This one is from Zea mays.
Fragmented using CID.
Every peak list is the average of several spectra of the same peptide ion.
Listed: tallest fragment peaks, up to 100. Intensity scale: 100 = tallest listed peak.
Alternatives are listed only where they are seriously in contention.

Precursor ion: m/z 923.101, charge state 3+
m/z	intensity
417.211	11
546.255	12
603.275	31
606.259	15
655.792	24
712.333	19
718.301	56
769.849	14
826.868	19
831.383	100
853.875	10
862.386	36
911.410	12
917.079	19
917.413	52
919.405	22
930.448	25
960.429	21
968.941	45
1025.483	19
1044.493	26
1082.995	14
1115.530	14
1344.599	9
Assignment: ASSEENTVHQQVIDNANVLDGEQNR (confidence 99%)
Modified residues: none; Formula: C111H179N37O46; Calculated monoisotopic mass: 2766.2805 Da; Share of listed intensity explained: 98%
Interpreted peaks: 417.211 = y3, 546.255 = y4, 603.275 = y5, 606.259 = b11^2, 655.792 = b12^2, 712.333 = b13^2, 718.301 = y6, 769.849 = b14^2, 826.868 = b15^2, 831.383 = y7, 853.875 = b16-NH3^2, 862.386 = b16^2, 917.079 = p-H2O^3, 917.413 = p-NH3^3, 919.405 = b17^2, 930.448 = y8, 960.429 = b18-NH3^2, 968.941 = b18^2, 1025.483 = b19^2, 1044.493 = y9, 1082.995 = b20^2, 1115.530 = y10, 1344.599 = y12